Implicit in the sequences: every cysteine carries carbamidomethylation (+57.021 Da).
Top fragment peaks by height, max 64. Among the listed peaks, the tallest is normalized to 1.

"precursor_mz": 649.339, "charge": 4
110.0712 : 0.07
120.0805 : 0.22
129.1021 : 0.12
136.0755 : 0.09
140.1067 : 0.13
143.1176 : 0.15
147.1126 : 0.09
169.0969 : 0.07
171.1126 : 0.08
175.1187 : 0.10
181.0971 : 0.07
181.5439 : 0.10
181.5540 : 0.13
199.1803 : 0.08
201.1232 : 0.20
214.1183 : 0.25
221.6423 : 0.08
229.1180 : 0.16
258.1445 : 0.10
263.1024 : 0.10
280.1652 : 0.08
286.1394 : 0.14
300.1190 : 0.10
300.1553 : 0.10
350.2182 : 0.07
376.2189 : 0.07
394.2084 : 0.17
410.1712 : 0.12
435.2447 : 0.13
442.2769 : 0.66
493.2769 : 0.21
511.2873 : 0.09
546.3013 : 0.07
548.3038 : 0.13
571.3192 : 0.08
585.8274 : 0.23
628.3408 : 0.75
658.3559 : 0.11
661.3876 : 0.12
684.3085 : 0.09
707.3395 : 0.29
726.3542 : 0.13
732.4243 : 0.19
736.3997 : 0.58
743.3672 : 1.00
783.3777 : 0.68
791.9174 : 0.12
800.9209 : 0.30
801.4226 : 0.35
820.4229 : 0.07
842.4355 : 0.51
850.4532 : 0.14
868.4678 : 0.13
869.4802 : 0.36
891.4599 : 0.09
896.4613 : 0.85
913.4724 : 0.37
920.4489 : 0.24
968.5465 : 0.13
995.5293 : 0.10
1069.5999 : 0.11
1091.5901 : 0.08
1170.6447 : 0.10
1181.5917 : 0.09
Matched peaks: -
Candidates, best first: no peptide assigned
Measured neutral mass: 2593.327 Da

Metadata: The study's record names Escherichia coli and Homo sapiens. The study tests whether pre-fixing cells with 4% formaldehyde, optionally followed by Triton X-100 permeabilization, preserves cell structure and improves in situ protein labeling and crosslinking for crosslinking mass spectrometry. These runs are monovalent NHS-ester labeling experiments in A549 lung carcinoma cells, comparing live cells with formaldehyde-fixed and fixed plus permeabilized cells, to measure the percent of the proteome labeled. Recorded for this sample: strain: A549; material: cells; treatment: 4% formaldehyde fixation; dose: 1 mM labeling reagent; time: 30 min labeling; medium: Ham's F-12K with 10% FBS. Protein cleavage by trypsin. For these measurements the instrument was Orbitrap Eclipse and fragmentation was done by HCD.